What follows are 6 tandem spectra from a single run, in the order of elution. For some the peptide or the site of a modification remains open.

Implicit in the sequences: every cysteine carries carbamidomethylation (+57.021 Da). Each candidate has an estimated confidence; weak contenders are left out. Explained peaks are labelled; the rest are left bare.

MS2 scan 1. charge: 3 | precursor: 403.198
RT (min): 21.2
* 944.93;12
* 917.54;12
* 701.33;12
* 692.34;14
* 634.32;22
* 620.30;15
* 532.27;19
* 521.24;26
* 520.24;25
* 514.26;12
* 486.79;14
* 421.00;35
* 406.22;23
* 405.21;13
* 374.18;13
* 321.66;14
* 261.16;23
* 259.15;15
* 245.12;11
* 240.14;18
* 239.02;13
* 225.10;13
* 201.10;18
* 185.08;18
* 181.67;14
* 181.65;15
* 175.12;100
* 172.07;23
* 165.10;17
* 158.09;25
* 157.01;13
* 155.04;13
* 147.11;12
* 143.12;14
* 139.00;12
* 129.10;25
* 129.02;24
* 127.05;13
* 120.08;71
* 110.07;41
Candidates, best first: none found

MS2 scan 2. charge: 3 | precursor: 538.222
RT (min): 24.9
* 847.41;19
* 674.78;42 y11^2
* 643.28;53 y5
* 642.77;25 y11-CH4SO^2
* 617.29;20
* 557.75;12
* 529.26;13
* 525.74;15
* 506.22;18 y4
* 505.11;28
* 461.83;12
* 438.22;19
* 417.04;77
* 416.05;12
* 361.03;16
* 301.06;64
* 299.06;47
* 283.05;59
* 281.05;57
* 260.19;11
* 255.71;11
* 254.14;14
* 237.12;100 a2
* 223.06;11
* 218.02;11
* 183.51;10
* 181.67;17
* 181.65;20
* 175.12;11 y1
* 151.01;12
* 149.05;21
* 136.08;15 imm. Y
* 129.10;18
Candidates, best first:
* TYGCQM(ox)NVHDSER	0.75

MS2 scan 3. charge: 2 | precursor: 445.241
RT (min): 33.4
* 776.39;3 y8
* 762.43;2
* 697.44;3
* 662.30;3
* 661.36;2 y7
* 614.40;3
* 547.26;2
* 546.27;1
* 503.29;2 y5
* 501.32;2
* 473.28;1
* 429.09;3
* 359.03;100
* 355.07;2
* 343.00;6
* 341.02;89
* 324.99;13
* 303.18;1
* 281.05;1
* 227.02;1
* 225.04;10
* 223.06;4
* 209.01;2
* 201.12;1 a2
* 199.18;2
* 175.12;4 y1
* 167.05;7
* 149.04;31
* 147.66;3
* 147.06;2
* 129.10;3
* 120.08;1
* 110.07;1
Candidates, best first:
* LDGTGGTLR	0.80

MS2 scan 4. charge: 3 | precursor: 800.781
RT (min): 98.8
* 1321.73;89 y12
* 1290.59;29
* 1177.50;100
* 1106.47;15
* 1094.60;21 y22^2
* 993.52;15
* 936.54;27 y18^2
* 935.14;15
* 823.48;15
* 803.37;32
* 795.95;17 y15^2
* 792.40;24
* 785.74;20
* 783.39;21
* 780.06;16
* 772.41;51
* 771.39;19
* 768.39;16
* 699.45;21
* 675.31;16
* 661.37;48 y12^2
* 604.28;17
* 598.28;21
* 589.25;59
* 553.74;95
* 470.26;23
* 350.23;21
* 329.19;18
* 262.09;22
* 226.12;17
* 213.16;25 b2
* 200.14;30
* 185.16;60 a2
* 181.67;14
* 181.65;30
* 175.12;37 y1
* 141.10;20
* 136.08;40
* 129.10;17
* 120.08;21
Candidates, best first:
* VLGGSDPALVAVPTQHESLLGALR	0.60

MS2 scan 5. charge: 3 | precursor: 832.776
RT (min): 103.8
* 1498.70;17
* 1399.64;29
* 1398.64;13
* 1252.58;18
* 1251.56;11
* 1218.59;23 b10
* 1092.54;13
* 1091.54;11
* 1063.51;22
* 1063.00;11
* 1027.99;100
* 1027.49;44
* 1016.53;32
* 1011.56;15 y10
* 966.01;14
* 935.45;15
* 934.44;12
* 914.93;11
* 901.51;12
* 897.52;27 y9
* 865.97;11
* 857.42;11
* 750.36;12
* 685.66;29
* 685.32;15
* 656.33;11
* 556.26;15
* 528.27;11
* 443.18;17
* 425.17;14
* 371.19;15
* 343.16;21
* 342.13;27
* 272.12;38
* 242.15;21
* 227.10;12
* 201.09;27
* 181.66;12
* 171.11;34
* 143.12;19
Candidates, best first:
* RLPNAQFEFDPGINPAEAVLAAR	0.60

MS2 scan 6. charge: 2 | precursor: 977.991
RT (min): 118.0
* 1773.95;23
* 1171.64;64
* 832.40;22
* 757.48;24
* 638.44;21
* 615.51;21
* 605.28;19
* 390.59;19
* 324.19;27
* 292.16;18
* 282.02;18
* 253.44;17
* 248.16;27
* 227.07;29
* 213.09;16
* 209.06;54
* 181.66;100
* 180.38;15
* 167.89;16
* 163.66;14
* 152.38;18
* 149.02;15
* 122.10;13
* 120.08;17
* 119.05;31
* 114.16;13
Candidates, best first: unidentified

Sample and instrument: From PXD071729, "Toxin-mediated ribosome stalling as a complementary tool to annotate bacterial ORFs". This one is from Mycobacterium tuberculosis H37Rv. The study uses induction of the ribosome-stalling toxin VapC4 in Mycobacterium tuberculosis to find newly synthesized proteins and help annotate open reading frames. A vapC4 expression plasmid was induced (or not) with anhydrotetracycline in a parental strain and a vapBC4 deletion strain, and nascent proteins were labelled and enriched. Protein digestion was performed with trypsin. Instrument for these spectra: Orbitrap Eclipse.